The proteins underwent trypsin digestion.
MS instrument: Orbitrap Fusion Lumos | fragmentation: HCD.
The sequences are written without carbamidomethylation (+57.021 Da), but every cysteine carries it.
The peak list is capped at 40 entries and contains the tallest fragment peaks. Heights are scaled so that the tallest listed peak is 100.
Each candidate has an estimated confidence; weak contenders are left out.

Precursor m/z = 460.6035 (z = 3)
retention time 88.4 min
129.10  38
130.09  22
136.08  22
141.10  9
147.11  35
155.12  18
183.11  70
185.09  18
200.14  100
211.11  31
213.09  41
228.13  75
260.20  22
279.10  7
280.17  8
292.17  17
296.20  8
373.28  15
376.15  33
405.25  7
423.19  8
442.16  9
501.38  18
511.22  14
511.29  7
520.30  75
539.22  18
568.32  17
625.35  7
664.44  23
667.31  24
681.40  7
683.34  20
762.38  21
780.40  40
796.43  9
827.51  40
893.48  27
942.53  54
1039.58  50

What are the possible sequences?
LNLPDYYKIIK
Chance of being right: 0.99

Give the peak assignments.
129.10: y1-H2O
130.09: y1-NH3
136.08: immonium Y
147.11: y1
185.09: int(PD-CO)
200.14: a2
211.11: b2-NH3
213.09: int(PD)
228.13: b2
260.20: y2
279.10: int(DY)
292.17: int(YK)
373.28: y3
376.15: int(PDY)
405.25: int(YKI)
442.16: int(DYY)
501.38: y4
511.29: y8-H2O(2+)
520.30: y8(2+)
539.22: int(PDYY)
568.32: int(YYKI)
625.35: y10-NH3(2+)
664.44: y5
667.31: int(PDYYK)
780.40: int(PDYYKI)
827.51: y6
942.53: y7
1039.58: y8

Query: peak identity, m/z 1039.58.
The peak at m/z 1039.58 is the ion y8, which here means the last 8 residues (PDYYKIIK), charge 1+.

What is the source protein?
Bromodomain-containing protein 4 (BRD4, O60885), residues 92 to 102.